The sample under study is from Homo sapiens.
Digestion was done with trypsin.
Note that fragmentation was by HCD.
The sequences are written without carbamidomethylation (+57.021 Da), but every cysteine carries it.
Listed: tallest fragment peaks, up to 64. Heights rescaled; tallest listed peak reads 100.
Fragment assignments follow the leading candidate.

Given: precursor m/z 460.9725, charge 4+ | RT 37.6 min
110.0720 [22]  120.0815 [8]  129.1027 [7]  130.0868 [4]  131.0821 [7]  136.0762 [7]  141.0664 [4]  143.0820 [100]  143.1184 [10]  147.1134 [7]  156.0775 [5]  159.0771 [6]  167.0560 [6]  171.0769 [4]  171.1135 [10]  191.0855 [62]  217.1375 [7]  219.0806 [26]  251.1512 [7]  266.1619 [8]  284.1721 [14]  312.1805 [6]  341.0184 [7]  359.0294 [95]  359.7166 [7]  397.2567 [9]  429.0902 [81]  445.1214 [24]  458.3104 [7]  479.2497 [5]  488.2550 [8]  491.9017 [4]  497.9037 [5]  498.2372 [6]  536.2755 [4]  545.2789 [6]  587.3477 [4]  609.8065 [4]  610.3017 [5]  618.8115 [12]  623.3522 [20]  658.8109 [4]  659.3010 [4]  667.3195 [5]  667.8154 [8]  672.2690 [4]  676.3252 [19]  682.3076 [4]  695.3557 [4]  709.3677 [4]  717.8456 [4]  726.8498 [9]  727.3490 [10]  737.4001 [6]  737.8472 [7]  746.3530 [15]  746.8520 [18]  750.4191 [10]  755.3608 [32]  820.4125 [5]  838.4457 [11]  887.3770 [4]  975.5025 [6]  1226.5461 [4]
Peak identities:
147.11 → y1
284.17 → y2
397.26 → y3
623.35 → y5
312.18 → y5^2
737.40 → y6
838.45 → y7
975.50 → y8
488.26 → y8^2
545.28 → y9^2
618.81 → y10^2
676.33 → y11^2
726.85 → y12^2
755.36 → y13^2
219.08 → b2
129.10 → y1-H2O
130.09 → y1-NH3
266.16 → y2-H2O
479.25 → y8-H2O^2
536.28 → y9-H2O^2
609.81 → y10-H2O^2
610.30 → y10-NH3^2
667.32 → y11-H2O^2
667.82 → y11-NH3^2
717.85 → y12-H2O^2
746.35 → y13-H2O^2
746.85 → y13-NH3^2
191.09 → a2
131.08 → int(GT-CO)
141.07 → int(GT-H2O)
143.12 → int(LG-CO)
159.08 → int(GT)
171.11 → int(LG)
251.15 → int(LH)
110.07 → immonium H
120.08 → immonium F
727.35 → y12^2 13C
Top hit: SMLGTDFNHTNPELHK
Match confidence: high
Chemical formula: C79H121N23O26S
Calculated monoisotopic mass: 1839.8574 Da
Explained intensity: 50%
Cleavages seen: 13 of 15
Protein: Inactive polypeptide N-acetylgalactosaminyltransferase-like protein 5 (GALNTL5, Q7Z4T8)
Residues: 80-95
Neutral mass: 1839.861 Da
Stretches of unproven order: S1-M2, P12-E13